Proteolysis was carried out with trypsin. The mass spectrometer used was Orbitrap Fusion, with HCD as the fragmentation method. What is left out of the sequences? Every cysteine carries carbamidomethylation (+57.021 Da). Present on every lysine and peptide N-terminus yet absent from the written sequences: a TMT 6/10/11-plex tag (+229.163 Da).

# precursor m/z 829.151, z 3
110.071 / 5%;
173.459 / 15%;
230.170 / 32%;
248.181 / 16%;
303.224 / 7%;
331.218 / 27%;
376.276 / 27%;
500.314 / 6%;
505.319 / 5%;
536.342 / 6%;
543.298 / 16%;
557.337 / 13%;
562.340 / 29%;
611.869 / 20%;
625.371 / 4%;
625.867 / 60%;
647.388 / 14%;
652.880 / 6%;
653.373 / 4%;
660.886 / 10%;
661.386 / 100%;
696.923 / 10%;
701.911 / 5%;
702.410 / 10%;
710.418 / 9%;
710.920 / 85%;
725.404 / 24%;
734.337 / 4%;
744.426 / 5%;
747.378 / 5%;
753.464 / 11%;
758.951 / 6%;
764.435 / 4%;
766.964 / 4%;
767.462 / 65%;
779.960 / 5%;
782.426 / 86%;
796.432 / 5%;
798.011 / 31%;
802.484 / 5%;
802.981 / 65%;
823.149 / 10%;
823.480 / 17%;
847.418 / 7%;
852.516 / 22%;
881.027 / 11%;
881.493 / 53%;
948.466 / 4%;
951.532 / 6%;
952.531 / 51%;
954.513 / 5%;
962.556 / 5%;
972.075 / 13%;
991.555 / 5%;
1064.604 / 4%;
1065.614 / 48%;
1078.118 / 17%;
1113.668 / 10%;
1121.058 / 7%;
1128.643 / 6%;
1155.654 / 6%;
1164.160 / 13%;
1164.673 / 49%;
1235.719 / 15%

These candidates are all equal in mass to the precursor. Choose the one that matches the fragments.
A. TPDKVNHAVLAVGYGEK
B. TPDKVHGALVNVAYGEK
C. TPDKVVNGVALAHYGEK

It's A: TPDKVNHAVLAVGYGEK. The number of matched b and y ions is 25 for A, 12 for B and 11 for C.

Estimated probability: 99%
Matched peaks: 661.386 -> b8^2+, 782.426 -> y5, 710.920 -> b9^2+, 767.462 -> b10^2+, 802.981 -> b11^2+, 625.867 -> b7^2+, 881.493 -> y6, 952.531 -> y7, 1164.673 -> y9, 1065.614 -> y8, 230.170 -> tag ion, 562.340 -> y3, 331.218 -> b1, 376.276 -> y1, 725.404 -> y4, 852.516 -> b12^2+, 1078.118 -> y16^2+, 823.480 -> precursor-17^3+, 543.298 -> b3, 1235.719 -> y10, 557.337 -> b6^2+, 972.075 -> y14^2+, 881.027 -> b13^2+, 702.410 -> b9-17^2+, 823.149 -> precursor-18^3+, 1113.668 -> b6, 303.224 -> a1, 758.951 -> b10-17^2+, 500.314 -> b5^2+, 110.071 -> H immonium, 505.319 -> y2, 701.911 -> b9-18^2+, 962.556 -> b14^2+